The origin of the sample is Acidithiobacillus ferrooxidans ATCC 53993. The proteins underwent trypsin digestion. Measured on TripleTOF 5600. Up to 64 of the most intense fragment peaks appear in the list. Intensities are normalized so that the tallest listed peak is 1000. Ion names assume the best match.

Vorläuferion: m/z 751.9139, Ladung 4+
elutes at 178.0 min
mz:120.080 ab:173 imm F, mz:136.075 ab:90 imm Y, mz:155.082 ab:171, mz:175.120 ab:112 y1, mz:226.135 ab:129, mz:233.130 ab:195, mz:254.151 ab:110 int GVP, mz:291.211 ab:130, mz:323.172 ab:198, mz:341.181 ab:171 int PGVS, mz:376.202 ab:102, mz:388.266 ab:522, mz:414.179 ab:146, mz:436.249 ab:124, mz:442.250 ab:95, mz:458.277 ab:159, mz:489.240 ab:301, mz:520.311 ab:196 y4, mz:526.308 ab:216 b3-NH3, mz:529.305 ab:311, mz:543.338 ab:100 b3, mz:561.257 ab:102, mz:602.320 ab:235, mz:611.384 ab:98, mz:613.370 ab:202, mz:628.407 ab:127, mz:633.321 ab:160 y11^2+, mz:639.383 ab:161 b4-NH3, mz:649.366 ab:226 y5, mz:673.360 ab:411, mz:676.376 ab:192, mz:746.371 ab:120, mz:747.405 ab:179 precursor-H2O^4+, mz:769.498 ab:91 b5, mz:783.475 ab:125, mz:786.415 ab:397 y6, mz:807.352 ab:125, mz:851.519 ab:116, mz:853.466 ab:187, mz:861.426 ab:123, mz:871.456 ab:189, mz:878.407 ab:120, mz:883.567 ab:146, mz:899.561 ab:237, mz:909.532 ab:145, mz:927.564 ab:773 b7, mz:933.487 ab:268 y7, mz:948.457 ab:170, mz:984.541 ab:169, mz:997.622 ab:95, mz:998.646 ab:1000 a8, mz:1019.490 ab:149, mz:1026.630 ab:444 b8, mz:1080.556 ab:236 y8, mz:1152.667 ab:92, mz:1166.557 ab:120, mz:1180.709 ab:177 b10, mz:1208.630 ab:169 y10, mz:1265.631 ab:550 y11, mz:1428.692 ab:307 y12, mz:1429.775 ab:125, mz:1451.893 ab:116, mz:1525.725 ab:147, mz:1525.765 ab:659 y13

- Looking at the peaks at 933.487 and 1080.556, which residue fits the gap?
  Difference 147.069, in line with phenylalanine (F) (residue mass 147.068).

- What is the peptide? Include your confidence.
  [iTRAQ4plex]-LRELLTGVPGVSLPYGGAFFHEFVVR - 99%

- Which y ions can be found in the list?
  y1, y4, y5, y6, y7, y8, y10, y11, y12 and y13.